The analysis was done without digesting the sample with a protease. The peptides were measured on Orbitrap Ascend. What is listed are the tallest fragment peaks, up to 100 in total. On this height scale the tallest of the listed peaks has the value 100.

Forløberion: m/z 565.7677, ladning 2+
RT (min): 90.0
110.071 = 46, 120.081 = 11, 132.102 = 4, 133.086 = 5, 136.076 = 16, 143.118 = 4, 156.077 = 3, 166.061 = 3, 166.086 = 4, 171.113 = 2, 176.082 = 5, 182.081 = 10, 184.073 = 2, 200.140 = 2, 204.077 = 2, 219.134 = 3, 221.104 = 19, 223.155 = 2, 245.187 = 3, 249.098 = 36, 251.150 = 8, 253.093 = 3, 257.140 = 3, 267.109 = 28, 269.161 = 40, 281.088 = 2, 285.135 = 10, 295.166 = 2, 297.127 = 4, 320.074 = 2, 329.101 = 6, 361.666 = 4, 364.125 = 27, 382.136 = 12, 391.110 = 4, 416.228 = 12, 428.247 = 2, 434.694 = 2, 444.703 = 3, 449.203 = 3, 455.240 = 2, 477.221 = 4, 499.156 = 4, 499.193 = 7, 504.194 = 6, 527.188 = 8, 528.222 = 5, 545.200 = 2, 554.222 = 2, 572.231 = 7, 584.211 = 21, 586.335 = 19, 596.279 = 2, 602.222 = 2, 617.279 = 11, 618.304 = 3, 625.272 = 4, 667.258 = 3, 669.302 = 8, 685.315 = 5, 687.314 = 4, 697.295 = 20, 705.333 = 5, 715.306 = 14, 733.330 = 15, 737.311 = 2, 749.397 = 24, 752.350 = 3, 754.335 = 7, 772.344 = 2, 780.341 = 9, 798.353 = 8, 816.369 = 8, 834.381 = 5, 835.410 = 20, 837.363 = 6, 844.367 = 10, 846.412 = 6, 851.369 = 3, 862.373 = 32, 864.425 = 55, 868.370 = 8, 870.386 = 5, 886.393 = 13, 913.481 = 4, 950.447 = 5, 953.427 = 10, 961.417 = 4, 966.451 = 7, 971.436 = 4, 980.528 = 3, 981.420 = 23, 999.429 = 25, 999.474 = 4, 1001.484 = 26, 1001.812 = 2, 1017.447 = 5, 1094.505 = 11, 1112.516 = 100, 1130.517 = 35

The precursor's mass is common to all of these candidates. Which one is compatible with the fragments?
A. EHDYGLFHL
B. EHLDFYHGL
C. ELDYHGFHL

Choice A, EHDYGLFHL. b and y ions that find a matching peak: 14 for A, 5 for B and 8 for C.

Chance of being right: 99%
Peaks accounted for: {"110.07": "imm. H", "120.08": "imm. F", "132.10": "y1", "136.08": "imm. Y", "143.12": "int GL-CO", "171.11": "int GL", "249.10": "b2-H2O", "251.15": "y2-H2O", "253.09": "int HD", "257.14": "int FH-CO", "267.11": "b2", "269.16": "y2", "285.14": "int FH", "364.13": "b3-H2O", "382.14": "b3", "416.23": "y3", "449.20": "int DYGL", "455.24": "int GLFH", "527.19": "b4-H2O", "545.20": "b4", "584.21": "b5-H2O", "586.34": "y5", "602.22": "b5", "687.31": "a6", "697.30": "b6-H2O", "715.31": "b6", "749.40": "y6", "834.38": "a7", "844.37": "b7-H2O", "846.41": "y7-H2O", "862.37": "b7", "864.43": "y7", "971.44": "a8", "981.42": "b8-H2O", "999.43": "b8", "1001.48": "y8"}